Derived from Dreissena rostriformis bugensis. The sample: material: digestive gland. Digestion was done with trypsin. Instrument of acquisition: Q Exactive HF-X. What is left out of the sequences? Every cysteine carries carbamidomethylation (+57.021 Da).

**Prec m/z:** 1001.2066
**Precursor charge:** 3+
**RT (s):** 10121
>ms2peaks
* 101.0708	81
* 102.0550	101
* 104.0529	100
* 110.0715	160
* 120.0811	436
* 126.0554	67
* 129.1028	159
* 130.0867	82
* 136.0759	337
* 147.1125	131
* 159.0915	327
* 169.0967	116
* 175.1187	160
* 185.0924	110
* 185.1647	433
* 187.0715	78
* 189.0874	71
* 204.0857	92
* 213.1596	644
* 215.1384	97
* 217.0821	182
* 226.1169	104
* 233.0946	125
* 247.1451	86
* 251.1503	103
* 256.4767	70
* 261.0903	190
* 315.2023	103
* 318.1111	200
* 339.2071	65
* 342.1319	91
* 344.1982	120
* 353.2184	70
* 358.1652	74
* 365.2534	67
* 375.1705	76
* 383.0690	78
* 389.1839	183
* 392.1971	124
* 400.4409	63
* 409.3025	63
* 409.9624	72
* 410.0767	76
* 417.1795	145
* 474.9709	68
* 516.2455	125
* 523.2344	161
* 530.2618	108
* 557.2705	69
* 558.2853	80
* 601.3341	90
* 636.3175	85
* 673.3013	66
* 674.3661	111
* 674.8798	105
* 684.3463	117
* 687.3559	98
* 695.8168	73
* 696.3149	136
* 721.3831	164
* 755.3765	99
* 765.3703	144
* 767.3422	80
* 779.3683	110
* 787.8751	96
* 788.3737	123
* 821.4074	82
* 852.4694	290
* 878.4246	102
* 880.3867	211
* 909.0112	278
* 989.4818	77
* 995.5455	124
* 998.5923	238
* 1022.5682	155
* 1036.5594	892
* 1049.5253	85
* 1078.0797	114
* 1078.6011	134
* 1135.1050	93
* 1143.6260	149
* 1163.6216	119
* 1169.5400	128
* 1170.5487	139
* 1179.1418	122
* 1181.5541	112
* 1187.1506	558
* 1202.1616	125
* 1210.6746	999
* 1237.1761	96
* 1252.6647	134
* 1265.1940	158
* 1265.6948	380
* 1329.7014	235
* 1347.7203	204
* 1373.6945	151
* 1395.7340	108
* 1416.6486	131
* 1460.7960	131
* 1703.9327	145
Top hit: IVMEGVSNQNILGSVLHPN[+0.9840]GNIAELLLR
Estimated probability: 95%
PTMs: deamidation on N19 | Theoretical neutral mass: 3000.6066 Da | Precursor error: -2.9 ppm | Intensity explained: 42% | Cleavages seen: 14 of 27 | Source protein: Staphylococcal nuclease domain-containing protein 1 (DPMN_051193, A0A9D4CJC2) | Residues: 259-286 | Neutral mass: 3000.598 Da
Annotated peaks:
m/z 175.1187: y1
m/z 998.5923: y9
m/z 1210.6746: y11
m/z 1347.7203: y12
m/z 674.3661: y12++
m/z 1460.7960: y13
m/z 1703.9327: y16
m/z 852.4694: y16++
m/z 909.0112: y17++
m/z 1022.5682: y19++
m/z 1143.6260: y21++
m/z 1187.1506: y22++
m/z 1265.1940: y24++
m/z 1329.7014: y25++
m/z 213.1596: b2
m/z 344.1982: b3
m/z 530.2618: b5
m/z 1078.0797: y20-NH3++
m/z 1135.1050: y21-NH3++
m/z 185.1647: a2
m/z 995.5455: parent-NH3+++
m/z 318.1111: int(MEG)
m/z 417.1795: int(VMEG)
m/z 101.0708: Imm-Q
m/z 102.0550: Imm-E
m/z 104.0529: Imm-M
m/z 110.0715: Imm-H
m/z 1265.6948: y24++ isotope